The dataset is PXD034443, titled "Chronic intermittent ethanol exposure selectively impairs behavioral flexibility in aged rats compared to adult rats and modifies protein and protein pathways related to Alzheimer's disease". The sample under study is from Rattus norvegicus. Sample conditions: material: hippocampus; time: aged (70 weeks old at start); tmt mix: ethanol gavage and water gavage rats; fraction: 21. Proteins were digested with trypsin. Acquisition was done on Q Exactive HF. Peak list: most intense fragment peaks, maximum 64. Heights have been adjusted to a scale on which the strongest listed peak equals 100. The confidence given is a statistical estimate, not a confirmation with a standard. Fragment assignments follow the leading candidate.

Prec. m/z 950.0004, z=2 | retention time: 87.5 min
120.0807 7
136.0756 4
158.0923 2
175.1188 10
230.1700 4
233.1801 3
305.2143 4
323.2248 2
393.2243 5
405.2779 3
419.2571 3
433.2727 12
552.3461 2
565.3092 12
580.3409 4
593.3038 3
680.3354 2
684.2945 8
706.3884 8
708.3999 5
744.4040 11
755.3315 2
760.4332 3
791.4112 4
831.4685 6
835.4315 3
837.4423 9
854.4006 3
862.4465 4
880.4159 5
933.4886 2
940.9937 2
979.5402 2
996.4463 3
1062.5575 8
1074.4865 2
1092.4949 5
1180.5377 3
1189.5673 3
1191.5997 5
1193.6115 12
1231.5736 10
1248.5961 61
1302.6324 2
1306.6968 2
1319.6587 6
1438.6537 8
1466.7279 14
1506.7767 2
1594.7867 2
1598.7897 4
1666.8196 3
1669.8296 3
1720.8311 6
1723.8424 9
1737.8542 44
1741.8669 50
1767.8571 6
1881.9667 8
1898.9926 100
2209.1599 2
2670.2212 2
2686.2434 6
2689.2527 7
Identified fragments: 175.1188 is y1 +R, 393.2243 is y3 +FA, 593.3038 is y5 +AE, 706.3884 is y6 +L, 835.4315 is y7 +E, 1062.5575 is y9 +LN, 1191.5997 is y10 +E, 1319.6587 is y11 +Q, 1466.7279 is y12 +F, 433.2727 is b1 +[TMTpro]-Q, 580.3409 is b2 +F, 708.3999 is b3 +Q, 837.4423 is b4 +E, 1193.6115 is b7 +LNE, 1306.6968 is b8 +L, 1506.7767 is b10 +AE, 158.0923 is y1-17, 1302.6324 is y11-17, 405.2779 is a1, 552.3461 is a2, 940.9937 is precursor-18^2+, 1898.9926 is precursor, 120.0807 is imm F, 305.2143 is tag ion
Candidate peptides: {"[TMTpro]-QFQELNELAEFAR": "99%"}
Modifications: a TMTpro tag on the N-terminus
Molecular formula: C79[13C]7H132N20[15N]2O26
Precursor mass error: +0.2 ppm
Intensity explained: 42%
Cleavages seen: 9 of 12
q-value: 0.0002
Measured neutral mass: 1897.986 Da
Apparently also in the isolation window: [TMTpro]-GGPPFAFVEFEDPRDAEDAVYGR (3+, m/z 949.13): 419.2571 is b2, 565.3092 is y5, 680.3354 is y6, 760.4332 is b5, 831.4685 is b6, 880.4159 is y8, 1248.5961 is y11